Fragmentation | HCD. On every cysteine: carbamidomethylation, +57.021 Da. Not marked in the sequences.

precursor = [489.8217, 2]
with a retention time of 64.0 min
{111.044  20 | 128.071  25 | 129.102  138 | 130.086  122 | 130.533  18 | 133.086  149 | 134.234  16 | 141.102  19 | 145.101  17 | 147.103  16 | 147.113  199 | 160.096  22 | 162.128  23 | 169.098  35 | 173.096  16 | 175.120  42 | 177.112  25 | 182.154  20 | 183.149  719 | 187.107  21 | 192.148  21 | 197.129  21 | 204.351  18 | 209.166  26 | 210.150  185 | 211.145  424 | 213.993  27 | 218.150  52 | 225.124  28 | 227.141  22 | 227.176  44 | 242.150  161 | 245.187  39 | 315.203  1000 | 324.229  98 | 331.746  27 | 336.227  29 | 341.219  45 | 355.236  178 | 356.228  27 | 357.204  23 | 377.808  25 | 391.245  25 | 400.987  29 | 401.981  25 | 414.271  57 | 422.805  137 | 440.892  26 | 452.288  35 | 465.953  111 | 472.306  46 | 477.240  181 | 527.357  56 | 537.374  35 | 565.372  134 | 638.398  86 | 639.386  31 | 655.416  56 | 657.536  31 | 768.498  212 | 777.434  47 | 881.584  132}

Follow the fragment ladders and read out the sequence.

Charge 2+ and m/z 489.8217 put the neutral mass of the precursor at 977.629 Da.

y series, C-terminal residue first, counted from water plus a proton (19.018):
y1 147.113: +128.095 = K
y2 218.150: +71.037 = A
y3 315.203: +97.053 = P
y4 414.271: +99.068 = V
y5 527.357: +113.086 = L/I
y6 655.416: +128.059 = Q
y7 768.498: +113.082 = L/I
y8 881.584: +113.086 = L/I
Final y -> MH+: 97.05 = P

The b ions, taken from the N-terminus, build up from a proton (1.007):
b2 211.145: +210.138 = perhaps L/I + P (order unknown)
b3 324.229: +113.084 = L/I
b4 452.288: +128.059 = Q
b5 565.372: +113.084 = L/I

It matches PLLQLVPAK, which is 977.627 Da by calculation. The masses do not tell L from I, so that choice is not read from the ladders.

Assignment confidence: near certain
Fragment annotation: y1-H2O (129.102) | y1-NH3 (130.086) | PA-CO internal (141.102) | y1 (147.113) | PA internal (169.098) | a2 (183.149) | VP internal (197.129) | b2 (211.145) | y2 (218.150) | LL internal (227.176) | LQ internal (242.150) | y3 (315.203) | b3 (324.229) | QLV internal (341.219) | LLQ internal (355.236) | y4 (414.271) | b4 (452.288) | y5 (527.357) | a5 (537.374) | b5 (565.372) | y6 (655.416) | y7 (768.498) | y8 (881.584)